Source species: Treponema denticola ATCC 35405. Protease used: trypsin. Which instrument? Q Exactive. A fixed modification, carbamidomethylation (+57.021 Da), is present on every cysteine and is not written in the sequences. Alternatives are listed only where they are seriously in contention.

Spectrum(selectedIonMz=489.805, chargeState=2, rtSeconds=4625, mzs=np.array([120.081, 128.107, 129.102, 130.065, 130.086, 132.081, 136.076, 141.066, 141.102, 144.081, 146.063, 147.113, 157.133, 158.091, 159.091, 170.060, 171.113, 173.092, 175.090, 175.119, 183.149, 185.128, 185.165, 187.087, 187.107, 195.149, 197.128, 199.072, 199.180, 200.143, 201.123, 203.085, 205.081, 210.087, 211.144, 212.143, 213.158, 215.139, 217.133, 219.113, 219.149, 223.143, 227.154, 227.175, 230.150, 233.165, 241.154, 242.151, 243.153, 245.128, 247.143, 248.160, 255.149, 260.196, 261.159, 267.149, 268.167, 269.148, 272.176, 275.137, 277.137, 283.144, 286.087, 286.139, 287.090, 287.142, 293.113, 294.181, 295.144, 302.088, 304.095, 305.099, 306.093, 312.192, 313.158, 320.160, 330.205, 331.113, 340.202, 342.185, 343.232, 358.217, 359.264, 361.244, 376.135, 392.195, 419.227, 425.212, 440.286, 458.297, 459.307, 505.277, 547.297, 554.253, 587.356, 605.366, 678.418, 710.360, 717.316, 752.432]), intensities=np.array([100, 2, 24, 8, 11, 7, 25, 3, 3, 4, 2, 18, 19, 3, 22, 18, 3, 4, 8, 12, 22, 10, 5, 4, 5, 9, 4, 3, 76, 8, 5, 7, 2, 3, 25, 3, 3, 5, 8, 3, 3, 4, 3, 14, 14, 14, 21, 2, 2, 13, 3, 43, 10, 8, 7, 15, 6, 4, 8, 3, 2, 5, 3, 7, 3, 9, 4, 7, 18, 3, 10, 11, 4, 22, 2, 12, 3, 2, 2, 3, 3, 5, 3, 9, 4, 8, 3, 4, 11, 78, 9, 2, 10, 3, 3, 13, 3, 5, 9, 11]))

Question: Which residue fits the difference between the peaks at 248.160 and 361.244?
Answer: They sit 113.084 apart, and that matches leucine or isoleucine (L/I) (residue mass 113.084).

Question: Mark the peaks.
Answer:
- 147.11: y_1
- 248.16: y_2
- 361.24: y_3
- 458.30: y_4
- 605.37: y_5
- 752.43: y_6
- 227.18: b_2
- 129.10: y_1-H2O
- 130.09: y_1-NH3
- 230.15: y_2-H2O
- 343.23: y_3-H2O
- 440.29: y_4-H2O
- 587.36: y_5-H2O
- 294.18: y_5-H2O²⁺
- 199.18: a_2
- 312.19: internal PLT
- 392.20: internal FFP
- 505.28: internal IFFP
- 120.08: Imm-F

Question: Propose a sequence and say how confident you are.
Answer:
1) IIFFPLTK: 0.99